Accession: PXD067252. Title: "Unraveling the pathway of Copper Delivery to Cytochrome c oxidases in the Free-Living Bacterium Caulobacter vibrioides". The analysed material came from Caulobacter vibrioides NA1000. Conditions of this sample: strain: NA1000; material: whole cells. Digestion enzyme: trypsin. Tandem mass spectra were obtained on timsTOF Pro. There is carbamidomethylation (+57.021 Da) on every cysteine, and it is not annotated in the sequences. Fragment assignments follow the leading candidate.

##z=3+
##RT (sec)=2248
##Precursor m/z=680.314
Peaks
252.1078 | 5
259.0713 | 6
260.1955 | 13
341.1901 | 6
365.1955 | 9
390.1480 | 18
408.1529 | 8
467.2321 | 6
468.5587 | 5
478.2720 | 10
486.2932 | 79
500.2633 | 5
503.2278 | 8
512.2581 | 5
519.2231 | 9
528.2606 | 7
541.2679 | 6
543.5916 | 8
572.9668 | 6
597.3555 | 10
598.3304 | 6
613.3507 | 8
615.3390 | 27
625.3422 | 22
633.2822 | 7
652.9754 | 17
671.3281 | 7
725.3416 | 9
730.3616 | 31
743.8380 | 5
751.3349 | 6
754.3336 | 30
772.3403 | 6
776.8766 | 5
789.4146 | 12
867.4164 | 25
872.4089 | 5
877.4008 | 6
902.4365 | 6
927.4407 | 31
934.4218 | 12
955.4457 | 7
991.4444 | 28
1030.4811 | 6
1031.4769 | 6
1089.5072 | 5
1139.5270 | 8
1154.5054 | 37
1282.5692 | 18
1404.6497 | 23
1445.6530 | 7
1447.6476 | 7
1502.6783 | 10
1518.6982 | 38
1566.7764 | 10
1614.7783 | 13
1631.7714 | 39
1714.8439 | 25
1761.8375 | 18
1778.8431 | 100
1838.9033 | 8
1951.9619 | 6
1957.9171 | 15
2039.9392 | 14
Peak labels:
252.1078,internal NH
260.1955,y2
365.1955,internal LNH
390.1480,b3-H2O
408.1529,b3
486.2932,y4
503.2278,b4-H2O
528.2606,internal NHLY
615.3390,y5
730.3616,y6
751.3349,y13-NH3++
754.3336,b6-H2O
772.3403,b6
867.4164,b7-H2O
877.4008,y7
927.4407,y9-CH4SO
934.4218,y8
955.4457,y16++
991.4444,y9
1030.4811,b8-H2O
1031.4769,b8-NH3
1154.5054,y10
1404.6497,y12
1518.6982,y13
1631.7714,y14
1714.8439,y15-CH4SO
1761.8375,y15-NH3
1778.8431,y15
Interpretation: EMFLNHLYGGM[Oxidation]DEPELK - firm
Modified residues: oxidation on M11
Formula: C90H135N21O29S2
Calculated mass: 2037.9176 Da
Matched intensity: 67%
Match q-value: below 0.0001
Protein's organism: Caulobacter vibrioides
Precursor neutral mass: 2037.920 Da
Order taken from the database: P14-E15, L16-K17